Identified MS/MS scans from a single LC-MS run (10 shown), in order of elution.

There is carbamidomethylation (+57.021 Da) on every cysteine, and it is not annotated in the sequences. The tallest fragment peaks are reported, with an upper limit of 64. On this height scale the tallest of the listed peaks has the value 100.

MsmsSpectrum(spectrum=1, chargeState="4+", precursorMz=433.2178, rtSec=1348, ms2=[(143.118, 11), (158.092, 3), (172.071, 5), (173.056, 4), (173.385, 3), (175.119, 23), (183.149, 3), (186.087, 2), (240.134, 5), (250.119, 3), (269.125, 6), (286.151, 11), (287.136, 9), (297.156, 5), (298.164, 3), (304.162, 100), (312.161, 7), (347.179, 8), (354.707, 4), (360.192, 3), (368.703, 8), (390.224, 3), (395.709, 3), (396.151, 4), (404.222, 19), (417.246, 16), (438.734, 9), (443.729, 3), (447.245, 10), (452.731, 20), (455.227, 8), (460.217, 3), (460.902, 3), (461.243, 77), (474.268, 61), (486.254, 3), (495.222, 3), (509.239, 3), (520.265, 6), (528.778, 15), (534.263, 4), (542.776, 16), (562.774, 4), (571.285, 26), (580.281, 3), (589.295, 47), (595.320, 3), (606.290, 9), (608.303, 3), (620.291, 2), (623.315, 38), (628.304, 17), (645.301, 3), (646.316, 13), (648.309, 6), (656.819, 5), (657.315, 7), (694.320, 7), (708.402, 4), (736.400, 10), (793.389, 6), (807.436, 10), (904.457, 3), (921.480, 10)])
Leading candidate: KVEEHIANYGDGIER
Match probability: 0.99
Modifications: none
Share of listed intensity explained: 81%
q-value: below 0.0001
Matched peaks:
158.092: y1-17
173.056: int. GD
175.119: y1
186.087: int. AN
286.151: y2-18
287.136: y2-17
304.162: y2
312.161: b5^2
360.192: b6-17^2
368.703: b6^2
395.709: b7-17^2
396.151: int. EEH
404.222: b7^2
417.246: y3
452.731: b8-17^2
461.243: b8^2
474.268: y4
486.254: b4
495.222: int. VEEH
509.239: int. EEHI
534.263: b9-17^2
542.776: b9^2
562.774: b10-17^2
571.285: b10^2
589.295: y5
595.320: a5
606.290: b5-17
620.291: b11-17^2
623.315: b5
628.304: y6-18
646.316: y6
648.309: b12-18^2
657.315: b12^2
708.402: a6
736.400: b6
807.436: b7
904.457: b8-17
921.480: b8

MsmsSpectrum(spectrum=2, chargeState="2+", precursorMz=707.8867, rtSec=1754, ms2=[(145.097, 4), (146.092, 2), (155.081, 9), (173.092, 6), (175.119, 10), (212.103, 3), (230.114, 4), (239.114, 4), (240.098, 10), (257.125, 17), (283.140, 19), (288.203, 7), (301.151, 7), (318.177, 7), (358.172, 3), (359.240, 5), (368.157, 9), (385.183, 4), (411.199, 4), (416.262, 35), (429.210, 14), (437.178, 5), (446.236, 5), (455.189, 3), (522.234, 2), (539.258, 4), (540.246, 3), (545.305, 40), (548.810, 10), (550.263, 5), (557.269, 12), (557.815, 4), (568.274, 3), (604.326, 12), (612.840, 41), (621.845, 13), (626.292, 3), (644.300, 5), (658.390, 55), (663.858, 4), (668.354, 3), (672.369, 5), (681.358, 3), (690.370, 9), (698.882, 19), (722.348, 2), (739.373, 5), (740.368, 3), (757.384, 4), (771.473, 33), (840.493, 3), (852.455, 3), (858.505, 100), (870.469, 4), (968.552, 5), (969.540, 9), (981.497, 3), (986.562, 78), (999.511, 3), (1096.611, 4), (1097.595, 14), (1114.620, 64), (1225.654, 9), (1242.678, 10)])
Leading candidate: ATQQQSLLEGAIR
Match probability: 0.99
Modifications: none
Share of listed intensity explained: 89%
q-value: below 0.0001
Matched peaks:
145.097: a2
155.081: b2-18
173.092: b2
175.119: y1
212.103: int. TQ-18
230.114: int. TQ
257.125: int. QQ
283.140: b3-18
288.203: y2
301.151: b3
358.172: int. TQQ
359.240: y3
385.183: int. QQQ
411.199: b4-18
416.262: y4
429.210: b4
539.258: b5-18
540.246: b5-17
545.305: y5
548.810: y10-18^2
557.269: b5
557.815: y10^2
612.840: y11-18^2
621.845: y11^2
626.292: b6-18
644.300: b6
658.390: y6
663.858: y12-17^2
672.369: y12^2
698.882: precursor-18^2
739.373: b7-18
757.384: b7
771.473: y7
840.493: y8-18
852.455: b8-18
858.505: y8
870.469: b8
968.552: y9-18
969.540: y9-17
981.497: b9-18
986.562: y9
999.511: b9
1096.611: y10-18
1097.595: y10-17
1114.620: y10
1225.654: y11-17
1242.678: y11

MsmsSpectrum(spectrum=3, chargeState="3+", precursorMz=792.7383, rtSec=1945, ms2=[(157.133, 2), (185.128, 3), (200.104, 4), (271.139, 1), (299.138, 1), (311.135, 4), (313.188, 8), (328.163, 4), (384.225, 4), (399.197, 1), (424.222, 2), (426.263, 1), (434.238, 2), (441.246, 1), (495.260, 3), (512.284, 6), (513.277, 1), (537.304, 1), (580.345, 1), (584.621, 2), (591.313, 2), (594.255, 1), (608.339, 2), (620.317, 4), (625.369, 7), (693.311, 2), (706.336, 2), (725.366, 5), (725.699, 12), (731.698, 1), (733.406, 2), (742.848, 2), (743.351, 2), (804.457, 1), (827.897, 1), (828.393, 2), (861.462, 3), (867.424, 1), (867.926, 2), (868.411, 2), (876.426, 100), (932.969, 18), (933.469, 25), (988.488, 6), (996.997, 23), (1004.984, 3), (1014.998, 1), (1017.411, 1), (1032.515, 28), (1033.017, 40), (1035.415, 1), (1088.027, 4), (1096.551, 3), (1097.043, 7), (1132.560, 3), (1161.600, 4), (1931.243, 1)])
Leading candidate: LAQAQIPAVVGTTGFTDDEMRR
Match probability: 0.90
Modifications: none
Share of listed intensity explained: 82%
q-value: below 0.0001
Matched peaks:
157.133: a2
185.128: b2
200.104: int. AQ
271.139: int. AQA
313.188: b3
328.163: int. QAQ
384.225: b4
399.197: int. AQAQ
441.246: int. QAQI
495.260: b5-17
512.284: b5
608.339: b6-17
625.369: b6
693.311: y12^2
706.336: y5
742.848: y13^2
743.351: y13^2 iso1
827.897: y15^2
828.393: y15^2 iso1
867.424: y16-18^2
867.926: y16-18^2 iso1
876.426: y16^2
932.969: y17^2
933.469: y17^2 iso1
988.488: y18-17^2
996.997: y18^2
1032.515: y19^2
1033.017: y19^2 iso1
1088.027: y20-17^2
1096.551: y20^2

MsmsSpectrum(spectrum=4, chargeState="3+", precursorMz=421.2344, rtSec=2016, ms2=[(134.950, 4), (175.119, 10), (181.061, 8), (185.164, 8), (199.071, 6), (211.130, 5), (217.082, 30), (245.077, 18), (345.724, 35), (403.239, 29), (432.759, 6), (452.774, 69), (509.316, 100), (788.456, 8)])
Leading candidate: DEIVDFVIRR
Match probability: 0.99
Modifications: none
Share of listed intensity explained: 87%
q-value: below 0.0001
Matched peaks:
175.119: y1
217.082: a2
245.077: b2
345.724: y5^2
403.239: y6^2
452.774: y7^2
509.316: y8^2

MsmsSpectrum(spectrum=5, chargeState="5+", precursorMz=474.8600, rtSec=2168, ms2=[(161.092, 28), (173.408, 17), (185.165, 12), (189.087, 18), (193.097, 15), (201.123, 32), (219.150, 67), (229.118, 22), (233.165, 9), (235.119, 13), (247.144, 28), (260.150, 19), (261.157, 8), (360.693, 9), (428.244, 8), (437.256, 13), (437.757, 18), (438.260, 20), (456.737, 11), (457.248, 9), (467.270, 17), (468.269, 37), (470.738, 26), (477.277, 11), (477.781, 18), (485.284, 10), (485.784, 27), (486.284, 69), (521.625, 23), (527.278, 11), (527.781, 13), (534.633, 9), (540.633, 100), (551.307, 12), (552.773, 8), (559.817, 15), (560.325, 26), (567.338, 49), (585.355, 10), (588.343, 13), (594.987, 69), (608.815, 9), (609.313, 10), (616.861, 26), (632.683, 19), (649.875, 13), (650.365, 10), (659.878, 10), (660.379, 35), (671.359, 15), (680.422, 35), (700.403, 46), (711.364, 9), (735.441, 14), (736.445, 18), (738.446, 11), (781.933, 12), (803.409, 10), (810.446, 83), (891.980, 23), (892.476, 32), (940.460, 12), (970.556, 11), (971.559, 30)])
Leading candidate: FVLDLYGYTERPVHLVGHVR
Match probability: 0.99
Modifications: none
Share of listed intensity explained: 51%
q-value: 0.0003
Matched peaks:
201.123: int. LD-28
219.150: a2
229.118: int. LD
247.144: b2
457.248: b4-18
467.270: y12^3
468.269: y4
521.625: y13^3
540.633: y14^3
567.338: y5
585.355: y10^2
588.343: b5
594.987: y15^3
632.683: y16^3
649.875: y11^2
680.422: y6
700.403: y12^2
781.933: y13^2
810.446: y14^2
891.980: y15^2
892.476: y15^2 iso1

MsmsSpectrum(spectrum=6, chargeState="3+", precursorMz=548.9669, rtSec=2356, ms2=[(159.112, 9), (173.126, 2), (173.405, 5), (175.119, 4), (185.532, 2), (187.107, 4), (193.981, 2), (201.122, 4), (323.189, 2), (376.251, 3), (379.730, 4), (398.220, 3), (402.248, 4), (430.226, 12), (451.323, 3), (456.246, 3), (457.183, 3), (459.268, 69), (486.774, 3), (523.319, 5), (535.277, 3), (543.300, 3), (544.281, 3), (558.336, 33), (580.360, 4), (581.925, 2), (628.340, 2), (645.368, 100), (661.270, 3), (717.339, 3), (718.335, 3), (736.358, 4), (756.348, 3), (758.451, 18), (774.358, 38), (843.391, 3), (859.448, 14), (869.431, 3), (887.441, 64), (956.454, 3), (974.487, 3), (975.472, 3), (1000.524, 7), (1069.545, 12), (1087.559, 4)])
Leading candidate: LFHDGFGLLSVGNLR
Match probability: 0.99
Modifications: none
Share of listed intensity explained: 85%
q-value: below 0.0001
Matched peaks:
159.112: int. SV-28
175.119: y1
187.107: int. SV
201.122: int. LS
323.189: y6^2
379.730: y7^2
398.220: b3
402.248: y3
457.183: int. FHDG
459.268: y4
535.277: b10-18^2
544.281: b10^2
558.336: y5
628.340: y6-17
645.368: y6
717.339: b6
756.348: b7-18
758.451: y7
774.358: b7
859.448: a8
869.431: b8-18
887.441: b8
1000.524: b9
1069.545: b10-18
1087.559: b10

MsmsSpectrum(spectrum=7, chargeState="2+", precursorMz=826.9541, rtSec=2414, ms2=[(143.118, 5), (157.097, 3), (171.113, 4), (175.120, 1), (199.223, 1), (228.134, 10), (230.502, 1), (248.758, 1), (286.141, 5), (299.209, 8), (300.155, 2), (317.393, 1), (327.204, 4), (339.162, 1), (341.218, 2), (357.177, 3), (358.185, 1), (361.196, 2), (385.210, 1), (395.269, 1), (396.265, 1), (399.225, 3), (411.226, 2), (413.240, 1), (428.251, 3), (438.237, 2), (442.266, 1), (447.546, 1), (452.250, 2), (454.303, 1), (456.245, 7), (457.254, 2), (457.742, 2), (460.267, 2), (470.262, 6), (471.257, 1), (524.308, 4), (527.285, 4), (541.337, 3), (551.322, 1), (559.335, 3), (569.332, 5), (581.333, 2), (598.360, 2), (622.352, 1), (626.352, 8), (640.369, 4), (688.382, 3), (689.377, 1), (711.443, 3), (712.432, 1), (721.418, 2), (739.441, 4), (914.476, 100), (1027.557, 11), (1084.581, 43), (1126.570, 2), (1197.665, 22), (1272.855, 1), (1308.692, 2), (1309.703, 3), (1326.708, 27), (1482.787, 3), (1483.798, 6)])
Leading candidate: AVGVELGIPEEVVWR
Match probability: 0.99
Modifications: none
Share of listed intensity explained: 86%
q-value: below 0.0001
Matched peaks:
143.118: a2
157.097: int. VG
171.113: b2
175.120: y1
228.134: b3
286.141: int. GVE
299.209: a4
300.155: int. ELG
327.204: b4
361.196: y2
385.210: int. VGVE
399.225: int. GVEL
413.240: int. ELGI
428.251: a5
438.237: b5-18
456.245: b5
457.742: y7^2
460.267: y3
541.337: a6
551.322: b6-18
559.335: y4
569.332: b6
598.360: a7
626.352: b7
688.382: y5
711.443: a8
721.418: b8-18
739.441: b8
914.476: y7
1027.557: y8
1084.581: y9
1197.665: y10
1308.692: y11-18
1309.703: y11-18 iso1
1326.708: y11
1482.787: y13
1483.798: y13 iso1

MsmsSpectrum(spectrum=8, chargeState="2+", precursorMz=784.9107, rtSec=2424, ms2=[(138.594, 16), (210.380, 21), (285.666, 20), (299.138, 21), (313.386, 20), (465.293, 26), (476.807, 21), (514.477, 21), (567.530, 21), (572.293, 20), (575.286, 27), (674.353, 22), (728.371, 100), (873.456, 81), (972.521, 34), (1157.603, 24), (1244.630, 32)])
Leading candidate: IPNSGQVGAAVGQGTGR
Match probability: 0.90
Modifications: none
Share of listed intensity explained: 61%
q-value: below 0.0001
Matched peaks:
575.286: y6
674.353: y7
728.371: y16^2
873.456: y10
972.521: y11
1157.603: y13
1244.630: y14

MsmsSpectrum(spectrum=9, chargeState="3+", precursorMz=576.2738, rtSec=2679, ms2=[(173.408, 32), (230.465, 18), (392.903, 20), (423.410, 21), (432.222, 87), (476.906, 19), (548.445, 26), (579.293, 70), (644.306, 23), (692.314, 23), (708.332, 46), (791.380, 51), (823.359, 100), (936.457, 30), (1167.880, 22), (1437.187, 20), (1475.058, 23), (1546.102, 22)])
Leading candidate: WAVTDAFLDEFGAER
Match probability: 0.90
Modifications: none
Share of listed intensity explained: 62%
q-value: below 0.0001
Matched peaks:
432.222: y4
579.293: y5
644.306: b6
708.332: y6
791.380: b7
823.359: y7
936.457: y8

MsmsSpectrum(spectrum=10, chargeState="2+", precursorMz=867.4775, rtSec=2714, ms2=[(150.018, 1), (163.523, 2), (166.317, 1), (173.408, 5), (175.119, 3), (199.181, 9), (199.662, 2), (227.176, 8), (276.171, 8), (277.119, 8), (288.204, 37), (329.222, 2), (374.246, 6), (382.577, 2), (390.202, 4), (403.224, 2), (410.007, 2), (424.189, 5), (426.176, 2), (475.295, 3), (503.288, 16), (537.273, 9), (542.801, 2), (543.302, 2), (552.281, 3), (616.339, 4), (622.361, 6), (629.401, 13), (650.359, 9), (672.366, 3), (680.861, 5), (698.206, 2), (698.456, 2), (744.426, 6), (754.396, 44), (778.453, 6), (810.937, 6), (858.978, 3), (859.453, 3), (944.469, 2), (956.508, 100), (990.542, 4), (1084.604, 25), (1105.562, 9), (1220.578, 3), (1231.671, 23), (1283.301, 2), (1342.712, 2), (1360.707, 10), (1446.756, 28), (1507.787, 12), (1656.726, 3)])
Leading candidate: LIFEFKPDDLIDLR
Match probability: 0.99
Modifications: none
Share of listed intensity explained: 91%
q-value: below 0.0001
Matched peaks:
175.119: y1
199.181: a2
227.176: b2
276.171: int. FK
277.119: int. FE
288.204: y2
374.246: b3
390.202: int. IFE
424.189: int. FEF
475.295: a4
503.288: b4
537.273: int. IFEF
542.801: y9^2
543.302: y9^2 iso1
552.281: int. FEFK
616.339: y10^2
622.361: a5
629.401: y5
650.359: b5
680.861: y11^2
744.426: y6
754.396: y12^2
778.453: b6
810.937: y13^2
859.453: y7
956.508: y8
1084.604: y9
1105.562: b9
1231.671: y10
1342.712: y11-18
1360.707: y11
1446.756: b12
1507.787: y12

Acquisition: Taxon: Ferrimicrobium acidiphilum DSM 19497. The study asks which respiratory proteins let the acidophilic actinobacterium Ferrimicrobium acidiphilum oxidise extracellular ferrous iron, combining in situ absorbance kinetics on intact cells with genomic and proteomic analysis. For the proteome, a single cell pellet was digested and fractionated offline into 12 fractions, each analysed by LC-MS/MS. Cells lysed in 1% SDS with sonication, reduced with TCEP, alkylated with iodoacetamide, chloroform-methanol precipitated, trypsin digested, SepPak cleaned, basic reverse phase fractionated into 12 fractions; nano C18 LC on Orbitrap Fusion, DDA HCD. Experimental condition: strain: DSM 19497; material: cells. Proteolytic enzyme: trypsin. The spectra come from Orbitrap Fusion, and fragmentation was by HCD.